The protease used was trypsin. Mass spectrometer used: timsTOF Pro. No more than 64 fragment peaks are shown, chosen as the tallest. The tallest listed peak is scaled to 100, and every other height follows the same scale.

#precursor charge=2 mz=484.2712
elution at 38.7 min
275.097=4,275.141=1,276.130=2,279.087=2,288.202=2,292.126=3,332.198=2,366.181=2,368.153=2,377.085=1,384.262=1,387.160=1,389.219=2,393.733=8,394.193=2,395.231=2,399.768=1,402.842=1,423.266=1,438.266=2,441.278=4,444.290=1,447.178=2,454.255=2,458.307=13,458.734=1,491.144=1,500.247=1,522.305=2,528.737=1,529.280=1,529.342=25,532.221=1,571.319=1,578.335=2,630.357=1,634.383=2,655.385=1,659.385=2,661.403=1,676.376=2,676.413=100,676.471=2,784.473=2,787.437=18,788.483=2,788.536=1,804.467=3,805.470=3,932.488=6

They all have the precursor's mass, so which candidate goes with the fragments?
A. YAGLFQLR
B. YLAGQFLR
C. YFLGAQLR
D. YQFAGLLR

Answer: D

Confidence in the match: 0.99
Explained peaks: 275.10 b2-17; 288.20 y2; 292.13 b2; 384.26 y3-17; 389.22 internal-FAGL; 441.28 y4-17; 458.31 y4; 529.34 y5; 659.39 y6-17; 676.41 y6; 787.44 y7-17; 804.47 y7; 805.47 y7 isotope